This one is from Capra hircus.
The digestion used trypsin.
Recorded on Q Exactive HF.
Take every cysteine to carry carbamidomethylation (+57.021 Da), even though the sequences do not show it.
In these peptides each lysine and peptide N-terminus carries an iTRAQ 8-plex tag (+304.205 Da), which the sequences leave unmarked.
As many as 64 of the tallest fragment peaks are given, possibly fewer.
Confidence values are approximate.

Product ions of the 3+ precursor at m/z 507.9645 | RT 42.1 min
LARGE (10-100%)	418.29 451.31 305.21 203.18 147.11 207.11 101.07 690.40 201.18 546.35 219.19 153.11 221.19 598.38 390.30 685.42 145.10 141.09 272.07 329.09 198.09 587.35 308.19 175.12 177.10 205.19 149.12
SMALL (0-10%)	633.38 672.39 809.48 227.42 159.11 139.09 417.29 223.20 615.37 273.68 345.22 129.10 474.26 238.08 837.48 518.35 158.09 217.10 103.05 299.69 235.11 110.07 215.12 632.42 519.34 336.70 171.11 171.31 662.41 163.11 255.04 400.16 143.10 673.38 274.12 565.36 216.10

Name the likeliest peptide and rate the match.
IQSGFSFK
Confidence in the match: firm

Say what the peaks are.
mz,ion
451.31,y1
598.38,y2
299.69,y2^2
685.42,y3
418.29,b1
546.35,b2
633.38,b3
690.40,b4
837.48,b5
615.37,b3-H2O
672.39,b4-H2O
673.38,b4-NH3
390.30,a1
518.35,a2
662.41,a4
101.07,imm Q

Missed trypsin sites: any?
There are none.

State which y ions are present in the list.
y1, y2 and y3.